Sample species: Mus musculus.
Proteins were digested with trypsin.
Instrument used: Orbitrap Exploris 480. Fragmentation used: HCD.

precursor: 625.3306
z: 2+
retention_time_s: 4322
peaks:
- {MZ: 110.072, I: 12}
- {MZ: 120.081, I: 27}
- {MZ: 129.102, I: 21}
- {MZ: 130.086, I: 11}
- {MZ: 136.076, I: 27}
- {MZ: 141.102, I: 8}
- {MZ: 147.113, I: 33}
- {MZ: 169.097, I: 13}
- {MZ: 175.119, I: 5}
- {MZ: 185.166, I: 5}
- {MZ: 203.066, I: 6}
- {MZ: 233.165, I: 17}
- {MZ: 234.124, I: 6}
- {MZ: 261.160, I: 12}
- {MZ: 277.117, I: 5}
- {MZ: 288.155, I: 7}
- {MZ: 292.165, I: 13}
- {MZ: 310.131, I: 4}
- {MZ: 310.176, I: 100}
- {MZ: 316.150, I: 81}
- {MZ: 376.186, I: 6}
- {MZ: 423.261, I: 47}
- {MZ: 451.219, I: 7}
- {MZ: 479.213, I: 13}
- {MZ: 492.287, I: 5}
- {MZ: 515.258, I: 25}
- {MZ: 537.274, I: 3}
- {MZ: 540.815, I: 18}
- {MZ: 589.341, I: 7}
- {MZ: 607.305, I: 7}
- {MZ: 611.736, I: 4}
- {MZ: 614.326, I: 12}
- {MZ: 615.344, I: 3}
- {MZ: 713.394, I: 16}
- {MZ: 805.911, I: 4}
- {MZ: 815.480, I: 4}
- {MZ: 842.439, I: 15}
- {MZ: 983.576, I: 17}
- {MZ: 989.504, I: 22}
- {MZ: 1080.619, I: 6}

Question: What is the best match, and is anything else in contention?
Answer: FLFEVVPGGER [0.90]

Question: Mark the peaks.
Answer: 120.08 (Imm-F) | 175.12 (y1+) | 233.17 (a2+) | 261.16 (b2+) | 376.19 (int(FEV)) | 515.26 (y5+) | 537.27 (b4+) | 614.33 (y6+) | 713.39 (y7+) | 842.44 (y8+) | 989.50 (y9+)